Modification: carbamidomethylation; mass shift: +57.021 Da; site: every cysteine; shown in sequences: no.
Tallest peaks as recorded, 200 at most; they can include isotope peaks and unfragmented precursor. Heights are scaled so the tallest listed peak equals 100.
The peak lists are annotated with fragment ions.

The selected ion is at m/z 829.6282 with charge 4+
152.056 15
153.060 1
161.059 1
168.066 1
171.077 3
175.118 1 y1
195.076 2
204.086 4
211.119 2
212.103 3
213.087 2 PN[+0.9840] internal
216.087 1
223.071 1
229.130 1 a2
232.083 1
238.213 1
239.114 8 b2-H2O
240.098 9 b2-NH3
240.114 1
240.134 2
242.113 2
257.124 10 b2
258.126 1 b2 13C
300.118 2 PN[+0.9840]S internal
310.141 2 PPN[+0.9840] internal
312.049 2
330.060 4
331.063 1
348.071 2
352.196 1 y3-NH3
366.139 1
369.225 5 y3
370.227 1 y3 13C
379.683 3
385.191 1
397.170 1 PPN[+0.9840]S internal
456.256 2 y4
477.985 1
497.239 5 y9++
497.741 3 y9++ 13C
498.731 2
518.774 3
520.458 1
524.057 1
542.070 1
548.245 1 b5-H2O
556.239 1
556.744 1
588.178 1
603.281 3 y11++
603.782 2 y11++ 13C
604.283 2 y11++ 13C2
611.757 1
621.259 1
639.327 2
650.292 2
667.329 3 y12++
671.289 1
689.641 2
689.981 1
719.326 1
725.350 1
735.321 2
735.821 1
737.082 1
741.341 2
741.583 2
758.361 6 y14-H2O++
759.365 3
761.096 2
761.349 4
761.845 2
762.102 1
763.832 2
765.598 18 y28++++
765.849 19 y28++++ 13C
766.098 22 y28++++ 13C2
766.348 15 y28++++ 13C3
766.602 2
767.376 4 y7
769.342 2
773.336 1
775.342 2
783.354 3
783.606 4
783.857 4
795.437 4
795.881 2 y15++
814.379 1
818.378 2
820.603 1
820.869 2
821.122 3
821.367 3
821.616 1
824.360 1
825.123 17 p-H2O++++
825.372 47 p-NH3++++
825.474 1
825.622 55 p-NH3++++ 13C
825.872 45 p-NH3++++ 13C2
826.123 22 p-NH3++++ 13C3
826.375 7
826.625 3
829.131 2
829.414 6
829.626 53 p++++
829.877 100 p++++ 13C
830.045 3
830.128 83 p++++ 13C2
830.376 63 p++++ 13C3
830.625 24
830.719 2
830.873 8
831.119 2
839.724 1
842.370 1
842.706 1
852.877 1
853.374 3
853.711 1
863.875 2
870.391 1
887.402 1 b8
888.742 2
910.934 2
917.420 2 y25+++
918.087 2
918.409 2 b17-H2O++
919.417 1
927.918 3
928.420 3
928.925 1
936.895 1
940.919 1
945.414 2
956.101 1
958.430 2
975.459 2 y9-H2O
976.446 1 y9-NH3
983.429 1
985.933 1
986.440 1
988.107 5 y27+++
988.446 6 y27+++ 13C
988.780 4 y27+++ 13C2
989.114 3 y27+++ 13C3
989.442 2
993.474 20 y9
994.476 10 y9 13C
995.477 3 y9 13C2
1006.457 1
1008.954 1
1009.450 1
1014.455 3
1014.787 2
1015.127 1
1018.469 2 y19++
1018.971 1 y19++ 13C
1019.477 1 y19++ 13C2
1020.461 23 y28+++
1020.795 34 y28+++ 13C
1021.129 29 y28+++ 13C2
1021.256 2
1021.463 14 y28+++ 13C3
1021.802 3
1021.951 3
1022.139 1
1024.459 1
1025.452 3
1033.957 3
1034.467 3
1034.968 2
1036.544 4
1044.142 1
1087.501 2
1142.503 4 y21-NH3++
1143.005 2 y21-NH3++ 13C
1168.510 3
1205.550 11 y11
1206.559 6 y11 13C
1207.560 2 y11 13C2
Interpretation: QQPPN[+0.9840]SFSQQHSETQGAEKPDPESSHSPPR
ID confidence: 70%
Also possible: QQPPNSFSQQ[+0.9840]HSETQGAEKPDPESSHSPPR (confidence 10%); QQPPNSFSQ[+0.9840]QHSETQGAEKPDPESSHSPPR (confidence 5%)
The doubt is over which residue is modified.
Neutral mass: 3314.484 Da

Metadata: The proteins underwent trypsin digestion. Fragmentation was carried out by HCD.